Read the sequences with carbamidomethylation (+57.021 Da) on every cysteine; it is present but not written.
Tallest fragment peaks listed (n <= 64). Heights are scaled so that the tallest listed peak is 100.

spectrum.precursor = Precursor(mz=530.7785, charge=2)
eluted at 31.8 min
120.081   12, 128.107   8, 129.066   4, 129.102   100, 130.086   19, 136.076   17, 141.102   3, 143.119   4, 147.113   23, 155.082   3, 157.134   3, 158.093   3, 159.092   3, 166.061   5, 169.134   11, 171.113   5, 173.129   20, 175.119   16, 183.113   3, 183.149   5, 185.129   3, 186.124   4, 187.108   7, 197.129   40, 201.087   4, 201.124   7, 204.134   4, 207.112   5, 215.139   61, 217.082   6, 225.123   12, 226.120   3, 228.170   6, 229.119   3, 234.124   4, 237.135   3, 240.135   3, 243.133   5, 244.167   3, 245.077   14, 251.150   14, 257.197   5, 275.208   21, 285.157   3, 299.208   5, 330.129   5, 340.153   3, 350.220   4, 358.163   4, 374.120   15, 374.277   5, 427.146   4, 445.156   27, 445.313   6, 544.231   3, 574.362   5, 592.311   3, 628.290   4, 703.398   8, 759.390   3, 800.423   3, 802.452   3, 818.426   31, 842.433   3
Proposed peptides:
* [Acetyl]-SLDEEAVKK, 85%
PTMs: acetylation on the N-terminus
Error: -2.2 ppm
Intensity explained: 56%
Residues whose order the peaks leave open: S1-L2
Assignments:
120.081   12 [?], 128.107   8 [?], 129.066   4 [?], 129.102   100 [y1-H2O], 130.086   19 [y1-NH3], 136.076   17 [?], 141.102   3 [?], 143.119   4 [?], 147.113   23 [y1], 155.082   3 [?], 157.134   3 [?], 158.093   3 [?], 159.092   3 [?], 166.061   5 [?], 169.134   11 [?], 171.113   5 [?], 173.129   20 [?], 175.119   16 [?], 183.113   3 [?], 183.149   5 [?], 185.129   3 [?], 186.124   4 [?], 187.108   7 [?], 197.129   40 [?], 201.087   4 [?], 201.124   7 [?], 204.134   4 [?], 207.112   5 [?], 215.139   61 [a2], 217.082   6 [?], 225.123   12 [b2-H2O], 226.120   3 [?], 228.170   6 [?], 229.119   3 [?], 234.124   4 [?], 237.135   3 [?], 240.135   3 [?], 243.133   5 [b2], 244.167   3 [?], 245.077   14 [?], 251.150   14 [?], 257.197   5 [y2-H2O], 275.208   21 [y2], 285.157   3 [?], 299.208   5 [internal AVK], 330.129   5 [internal EEA], 340.153   3 [b3-H2O], 350.220   4 [?], 358.163   4 [b3], 374.120   15 [internal DEE], 374.277   5 [y3], 427.146   4 [?], 445.156   27 [internal DEEA], 445.313   6 [y4], 544.231   3 [?], 574.362   5 [y5], 592.311   3 [?], 628.290   4 [?], 703.398   8 [y6], 759.390   3 [?], 800.423   3 [y7-H2O], 802.452   3 [?], 818.426   31 [y7], 842.433   3 [?]

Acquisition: Protease used: trypsin. Which instrument? Q Exactive.